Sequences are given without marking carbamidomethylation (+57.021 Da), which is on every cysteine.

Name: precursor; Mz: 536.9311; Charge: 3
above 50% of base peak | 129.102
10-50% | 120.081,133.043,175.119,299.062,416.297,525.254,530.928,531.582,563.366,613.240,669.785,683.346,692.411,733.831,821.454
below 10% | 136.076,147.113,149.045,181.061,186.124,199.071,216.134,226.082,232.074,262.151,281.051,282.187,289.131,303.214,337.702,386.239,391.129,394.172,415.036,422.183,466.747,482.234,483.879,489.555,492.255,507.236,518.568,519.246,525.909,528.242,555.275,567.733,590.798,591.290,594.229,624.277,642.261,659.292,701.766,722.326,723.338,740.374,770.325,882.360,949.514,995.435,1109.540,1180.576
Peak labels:
y1+	175.12
y2+	303.21
y3+	416.30
y4+	563.37
y4++	282.19
y5+	692.41
y6+	821.45
y7+	949.51
y8+	1109.54
y8++	555.28
y9+	1180.58
y9++	590.80
y11++	683.35
y12++	740.37
y5-H2O++	337.70
y7-NH3++	466.75
b2-H2O+	226.08
b5-H2O+	482.23
b6-H2O+	642.26
b7-H2O+	770.33
p-H2O+++	530.93
internal EEFI	519.25
imm. F	120.08
imm. C(cam)	133.04
Proposed peptide: ENGKACQEEFIKR
ID confidence: 0.99
Modified residues: only the fixed ones | Share of listed intensity explained: 40% | Backbone bonds with an ion: 11 of 12 | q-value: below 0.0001 | Observed mass: 1607.771 Da

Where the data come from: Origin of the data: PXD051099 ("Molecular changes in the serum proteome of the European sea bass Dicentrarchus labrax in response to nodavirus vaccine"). Derived from Dicentrarchus labrax. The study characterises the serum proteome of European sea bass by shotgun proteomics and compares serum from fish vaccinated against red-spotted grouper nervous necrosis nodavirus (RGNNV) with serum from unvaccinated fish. The sample: material: blood serum. Digestion enzyme: trypsin. Acquisition was done on Orbitrap Exploris 480.